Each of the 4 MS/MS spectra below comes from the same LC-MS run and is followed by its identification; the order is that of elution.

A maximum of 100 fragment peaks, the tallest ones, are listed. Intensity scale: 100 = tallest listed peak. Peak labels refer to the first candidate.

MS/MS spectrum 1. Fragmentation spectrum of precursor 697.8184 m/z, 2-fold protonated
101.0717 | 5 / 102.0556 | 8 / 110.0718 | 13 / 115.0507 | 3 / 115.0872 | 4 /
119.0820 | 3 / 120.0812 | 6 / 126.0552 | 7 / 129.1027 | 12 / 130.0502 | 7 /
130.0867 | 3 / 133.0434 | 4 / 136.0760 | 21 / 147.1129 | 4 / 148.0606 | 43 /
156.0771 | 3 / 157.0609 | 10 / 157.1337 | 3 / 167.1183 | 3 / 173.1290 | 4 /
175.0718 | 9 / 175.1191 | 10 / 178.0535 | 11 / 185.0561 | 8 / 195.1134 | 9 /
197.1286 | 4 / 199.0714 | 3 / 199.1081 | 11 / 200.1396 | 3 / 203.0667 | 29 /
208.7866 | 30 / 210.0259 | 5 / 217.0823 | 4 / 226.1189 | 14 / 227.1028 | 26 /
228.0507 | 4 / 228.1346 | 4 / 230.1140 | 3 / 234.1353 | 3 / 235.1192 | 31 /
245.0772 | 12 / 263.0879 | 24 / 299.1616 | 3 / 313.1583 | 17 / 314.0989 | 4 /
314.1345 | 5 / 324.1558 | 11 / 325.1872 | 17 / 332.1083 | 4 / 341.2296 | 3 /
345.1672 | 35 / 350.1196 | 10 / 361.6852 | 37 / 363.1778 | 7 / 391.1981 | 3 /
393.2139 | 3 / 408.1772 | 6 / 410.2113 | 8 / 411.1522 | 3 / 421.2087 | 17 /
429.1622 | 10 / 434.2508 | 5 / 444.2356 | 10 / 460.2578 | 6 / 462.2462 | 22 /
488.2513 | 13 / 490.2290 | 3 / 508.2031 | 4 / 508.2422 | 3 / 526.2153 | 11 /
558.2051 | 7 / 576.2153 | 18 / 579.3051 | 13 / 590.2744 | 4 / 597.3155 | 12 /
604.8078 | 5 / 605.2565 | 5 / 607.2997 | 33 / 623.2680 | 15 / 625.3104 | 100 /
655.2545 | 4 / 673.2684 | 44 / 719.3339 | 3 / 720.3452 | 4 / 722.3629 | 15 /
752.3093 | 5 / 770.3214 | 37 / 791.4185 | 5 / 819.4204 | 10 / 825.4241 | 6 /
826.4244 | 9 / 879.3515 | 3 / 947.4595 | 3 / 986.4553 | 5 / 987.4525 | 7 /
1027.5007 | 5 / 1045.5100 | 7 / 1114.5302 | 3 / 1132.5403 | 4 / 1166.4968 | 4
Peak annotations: 101.0717 [imm(Q)] | 102.0556 [imm(E)] | 110.0718 [imm(H)] | 130.0502 [y1-H2O] | 136.0760 [imm(Y)] | 148.0606 [y1] | 167.1183 [internal PP-CO] | 175.0718 [internal SD-CO] | 185.0561 [internal SD-H2O] | 195.1134 [internal PP] | 199.0714 [internal ES-H2O] | 199.1081 [internal PE-CO] | 200.1396 [internal QV-CO] | 203.0667 [internal SD] | 217.0823 [internal ES] | 226.1189 [internal PQ] | 227.1028 [internal PE] | 228.1346 [internal QV] | 235.1192 [b2] | 245.0772 [y2-H2O] | 263.0879 [y2] | 314.1345 [internal PES] | 324.1558 [internal PPE] | 325.1872 [internal PQV] | 332.1083 [y3-H2O] | 345.1672 [b3-H2O] | 350.1196 [y3] | 361.6852 [b6²⁺] | 363.1778 [b3] | 391.1981 [internal QVY] | 410.2113 [b7²⁺] | 421.2087 [internal PPPE] | 429.1622 [internal PESD] | 434.2508 [a4] | 444.2356 [b4-H2O] | 462.2462 [b4] | 488.2513 [internal PQVY] | 508.2422 [internal PPPES] | 526.2153 [internal PPESD] | 558.2051 [y5-H2O] | 576.2153 [y5] | 597.3155 [a5] | 607.2997 [b5-H2O] | 623.2680 [internal PPPESD] | 625.3104 [b5] | 655.2545 [y6-H2O] | 673.2684 [y6] | 722.3629 [b6] | 752.3093 [y7-H2O] | 770.3214 [y7] | 791.4185 [a7] | 819.4204 [b7] | 1027.5007 [b9-H2O] | 1045.5100 [b9] | 1114.5302 [b10-H2O] | 1132.5403 [b10]
Suggested sequence: HPQVYPPPESDE, 99%

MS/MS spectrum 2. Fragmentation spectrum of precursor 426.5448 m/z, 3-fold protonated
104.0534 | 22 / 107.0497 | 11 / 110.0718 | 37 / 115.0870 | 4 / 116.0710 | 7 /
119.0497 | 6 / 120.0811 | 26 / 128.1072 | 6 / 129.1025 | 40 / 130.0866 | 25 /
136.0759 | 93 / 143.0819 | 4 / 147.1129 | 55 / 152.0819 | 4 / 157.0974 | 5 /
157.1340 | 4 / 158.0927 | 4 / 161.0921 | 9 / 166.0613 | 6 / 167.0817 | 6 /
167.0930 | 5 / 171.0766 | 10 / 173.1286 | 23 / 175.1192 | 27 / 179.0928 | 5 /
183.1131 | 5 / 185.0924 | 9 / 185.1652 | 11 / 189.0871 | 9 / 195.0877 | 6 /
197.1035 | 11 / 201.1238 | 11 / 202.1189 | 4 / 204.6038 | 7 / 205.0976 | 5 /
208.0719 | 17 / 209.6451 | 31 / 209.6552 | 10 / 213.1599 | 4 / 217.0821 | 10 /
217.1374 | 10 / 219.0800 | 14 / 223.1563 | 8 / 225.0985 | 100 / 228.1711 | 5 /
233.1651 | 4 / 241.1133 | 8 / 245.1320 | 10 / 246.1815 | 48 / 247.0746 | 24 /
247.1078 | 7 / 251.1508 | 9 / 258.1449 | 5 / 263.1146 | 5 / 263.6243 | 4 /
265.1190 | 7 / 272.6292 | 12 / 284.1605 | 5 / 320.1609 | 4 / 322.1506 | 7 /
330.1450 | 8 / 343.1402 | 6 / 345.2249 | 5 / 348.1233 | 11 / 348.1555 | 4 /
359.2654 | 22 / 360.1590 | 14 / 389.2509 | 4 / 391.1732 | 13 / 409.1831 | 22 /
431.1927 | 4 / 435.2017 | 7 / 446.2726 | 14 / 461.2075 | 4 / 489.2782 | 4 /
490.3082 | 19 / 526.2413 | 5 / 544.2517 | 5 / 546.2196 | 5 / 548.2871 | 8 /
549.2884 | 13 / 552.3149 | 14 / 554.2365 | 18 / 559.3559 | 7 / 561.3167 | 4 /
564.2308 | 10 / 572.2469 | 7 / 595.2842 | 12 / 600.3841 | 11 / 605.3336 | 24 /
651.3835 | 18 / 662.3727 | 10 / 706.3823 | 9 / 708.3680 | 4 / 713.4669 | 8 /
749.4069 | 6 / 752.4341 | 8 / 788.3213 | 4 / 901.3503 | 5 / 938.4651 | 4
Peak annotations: 104.0534 [imm(M)] | 110.0718 [imm(H)] | 129.1025 [y1-H2O] | 130.0866 [y1-NH3] | 136.0759 [imm(Y)] | 147.1129 [y1] | 157.0974 [internal PS-CO] | 167.0817 [internal PS-H2O] | 185.0924 [internal PS] | 185.1652 [internal IV-CO] | 189.0871 [internal TD-CO] | 197.1035 [a2] | 205.0976 [b4²⁺] | 213.1599 [internal IV] | 217.0821 [internal TD] | 217.1374 [internal MI-CO] | 219.0800 [internal DM-CO] | 225.0985 [b2] | 228.1711 [y2-H2O] | 245.1320 [internal MI] | 246.1815 [y2] | 247.0746 [internal DM] | 247.1078 [internal YT-H2O] | 265.1190 [internal YT] | 322.1506 [b3] | 330.1450 [internal PSY-H2O] | 348.1233 [internal TDM] | 348.1555 [internal PSY] | 359.2654 [y3] | 360.1590 [internal DMI] | 391.1732 [b4-H2O] | 409.1831 [b4] | 461.2075 [internal TDMI] | 490.3082 [y4] | 544.2517 [a5] | 554.2365 [b5-H2O] | 564.2308 [internal PSYTD] | 572.2469 [b5] | 605.3336 [y5] | 706.3823 [y6] | 788.3213 [b7] | 901.3503 [b8-H2O] | 938.4651 [y8-H2O]
Suggested sequence: SHPSYTDMIVK, 99%

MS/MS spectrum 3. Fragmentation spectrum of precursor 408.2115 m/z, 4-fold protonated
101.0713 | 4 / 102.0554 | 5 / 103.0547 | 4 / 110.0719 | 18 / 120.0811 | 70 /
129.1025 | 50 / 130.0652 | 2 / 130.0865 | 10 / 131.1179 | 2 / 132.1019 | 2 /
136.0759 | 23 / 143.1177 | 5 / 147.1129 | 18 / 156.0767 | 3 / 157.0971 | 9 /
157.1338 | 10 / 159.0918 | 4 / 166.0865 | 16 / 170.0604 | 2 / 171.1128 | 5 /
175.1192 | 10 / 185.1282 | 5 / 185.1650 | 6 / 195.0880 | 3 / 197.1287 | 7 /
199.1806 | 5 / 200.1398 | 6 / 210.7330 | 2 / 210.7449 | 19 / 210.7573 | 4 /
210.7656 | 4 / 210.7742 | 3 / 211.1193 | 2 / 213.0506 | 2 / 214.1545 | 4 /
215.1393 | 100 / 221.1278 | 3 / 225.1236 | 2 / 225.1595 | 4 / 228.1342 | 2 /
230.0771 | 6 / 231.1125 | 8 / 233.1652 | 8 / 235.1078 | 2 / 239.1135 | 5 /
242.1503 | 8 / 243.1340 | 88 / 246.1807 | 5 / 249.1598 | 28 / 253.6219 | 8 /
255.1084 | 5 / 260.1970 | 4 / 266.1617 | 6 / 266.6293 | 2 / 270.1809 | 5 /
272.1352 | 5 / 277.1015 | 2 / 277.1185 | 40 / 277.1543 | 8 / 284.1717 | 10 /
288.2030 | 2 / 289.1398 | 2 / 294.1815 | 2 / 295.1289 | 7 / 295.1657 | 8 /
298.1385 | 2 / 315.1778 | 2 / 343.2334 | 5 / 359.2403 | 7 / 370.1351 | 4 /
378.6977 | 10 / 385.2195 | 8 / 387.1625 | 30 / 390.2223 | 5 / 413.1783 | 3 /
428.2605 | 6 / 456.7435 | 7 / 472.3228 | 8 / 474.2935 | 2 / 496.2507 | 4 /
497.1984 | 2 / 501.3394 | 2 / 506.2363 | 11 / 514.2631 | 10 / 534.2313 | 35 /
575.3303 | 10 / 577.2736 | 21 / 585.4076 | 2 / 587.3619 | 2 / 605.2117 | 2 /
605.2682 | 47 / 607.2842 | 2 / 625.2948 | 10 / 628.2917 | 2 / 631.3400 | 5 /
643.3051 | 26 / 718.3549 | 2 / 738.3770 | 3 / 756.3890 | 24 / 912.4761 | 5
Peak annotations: 102.0554 [imm(E)] | 110.0719 [imm(H)] | 120.0811 [imm(F)] | 129.1025 [y1-H2O] | 130.0865 [y1-NH3] | 147.1129 [y1] | 242.1503 [internal ALG] | 255.1084 [b2-NH3] | 266.1617 [y2-H2O] | 270.1809 [internal LGV] | 272.1352 [b2] | 284.1717 [y2] | 370.1351 [b3-NH3] | 378.6977 [y6²⁺] | 385.2195 [y3] | 387.1625 [b3] | 456.7435 [y8²⁺] | 496.2507 [y4-H2O] | 497.1984 [internal EETH] | 506.2363 [a4] | 514.2631 [y4] | 534.2313 [b4] | 577.2736 [a5] | 605.2682 [b5] | 625.2948 [y5-H2O] | 643.3051 [y5] | 718.3549 [b6] | 738.3770 [y6-H2O] | 756.3890 [y6] | 912.4761 [y8]
Suggested sequence: DRDFALGVIEETHK, 99%

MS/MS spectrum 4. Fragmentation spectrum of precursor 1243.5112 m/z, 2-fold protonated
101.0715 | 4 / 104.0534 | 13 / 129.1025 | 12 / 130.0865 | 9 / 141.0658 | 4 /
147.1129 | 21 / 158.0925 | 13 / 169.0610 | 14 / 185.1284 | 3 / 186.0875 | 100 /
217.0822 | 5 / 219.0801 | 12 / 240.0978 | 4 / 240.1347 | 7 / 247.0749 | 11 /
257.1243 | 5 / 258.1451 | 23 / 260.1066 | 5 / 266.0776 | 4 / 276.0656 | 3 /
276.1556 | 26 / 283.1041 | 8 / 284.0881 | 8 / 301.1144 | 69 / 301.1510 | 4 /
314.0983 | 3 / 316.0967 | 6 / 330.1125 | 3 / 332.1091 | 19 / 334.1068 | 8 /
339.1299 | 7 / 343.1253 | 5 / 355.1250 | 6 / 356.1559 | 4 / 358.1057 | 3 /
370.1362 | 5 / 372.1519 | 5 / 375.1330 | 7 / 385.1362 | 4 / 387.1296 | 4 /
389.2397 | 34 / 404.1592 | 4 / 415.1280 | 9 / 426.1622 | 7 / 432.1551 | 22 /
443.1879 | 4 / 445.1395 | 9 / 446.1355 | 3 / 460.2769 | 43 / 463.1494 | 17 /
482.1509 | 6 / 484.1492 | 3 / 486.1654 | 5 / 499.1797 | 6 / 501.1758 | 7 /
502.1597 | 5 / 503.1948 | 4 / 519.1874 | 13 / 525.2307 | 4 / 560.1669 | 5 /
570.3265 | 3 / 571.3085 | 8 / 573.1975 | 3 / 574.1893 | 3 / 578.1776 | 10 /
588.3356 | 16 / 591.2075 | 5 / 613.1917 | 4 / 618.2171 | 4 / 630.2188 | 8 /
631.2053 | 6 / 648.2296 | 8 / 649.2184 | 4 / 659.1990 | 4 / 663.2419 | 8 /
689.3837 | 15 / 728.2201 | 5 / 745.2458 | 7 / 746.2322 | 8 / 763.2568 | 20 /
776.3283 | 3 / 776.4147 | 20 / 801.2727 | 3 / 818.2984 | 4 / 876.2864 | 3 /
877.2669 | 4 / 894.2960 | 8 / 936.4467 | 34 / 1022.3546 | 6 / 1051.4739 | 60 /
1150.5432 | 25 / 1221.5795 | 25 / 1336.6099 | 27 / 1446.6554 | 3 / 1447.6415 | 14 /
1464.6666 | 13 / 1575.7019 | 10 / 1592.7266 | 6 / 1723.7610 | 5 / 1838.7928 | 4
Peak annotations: 101.0715 [imm(Q)] | 104.0534 [imm(M)] | 129.1025 [y1-H2O] | 130.0865 [y1-NH3] | 147.1129 [y1] | 158.0925 [a2] | 169.0610 [b2-NH3] | 185.1284 [internal AL] | 186.0875 [b2] | 217.0822 [internal SE] | 219.0801 [internal MS] | 247.0749 [internal DM] | 257.1243 [internal QQ] | 258.1451 [y2-H2O] | 260.1066 [internal MQ] | 276.0656 [internal DC(cam)] | 276.1556 [y2] | 283.1041 [b3-H2O] | 284.0881 [b3-NH3] | 301.1144 [b3] | 301.1510 [internal TQA] | 314.0983 [internal SED-H2O] | 316.0967 [internal DMS-H2O] | 332.1091 [internal SED] | 334.1068 [internal DMS] | 372.1519 [internal QQD] | 375.1330 [internal DMQ] | 389.2397 [y3] | 404.1592 [a4] | 415.1280 [b4-NH3] | 432.1551 [b4] | 443.1879 [internal QQDA] | 460.2769 [y4] | 463.1494 [internal DMSE] | 501.1758 [b5-H2O] | 502.1597 [b5-NH3] | 503.1948 [internal DMQQ] | 519.1874 [b5] | 570.3265 [y5-H2O] | 571.3085 [y5-NH3] | 588.3356 [y5] | 630.2188 [b6-H2O] | 631.2053 [b6-NH3] | 648.2296 [b6] | 689.3837 [y6] | 745.2458 [b7-H2O] | 746.2322 [b7-NH3] | 763.2568 [b7] | 776.4147 [y7] | 876.2864 [b8-H2O] | 877.2669 [b8-NH3] | 894.2960 [b8] | 936.4467 [y8] | 1022.3546 [b9] | 1051.4739 [y9] | 1150.5432 [y10] | 1221.5795 [y11] | 1336.6099 [y12] | 1446.6554 [y13-H2O] | 1447.6415 [y13-NH3] | 1464.6666 [y13] | 1575.7019 [y14-NH3] | 1592.7266 [y14] | 1723.7610 [y15] | 1838.7928 [y16]
Suggested sequence: NADMSEDMQQDAVDC(cam)STQALEK, 99%

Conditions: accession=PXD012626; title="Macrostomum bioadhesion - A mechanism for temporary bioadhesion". The sample was prepared from Macrostomum lignano. Experimental condition: strain: DV1; material: tail tissue; extract: deglycosylated. The proteins were cleaved with trypsin. The fragmentation method was HCD, and the measurements were made on Q Exactive.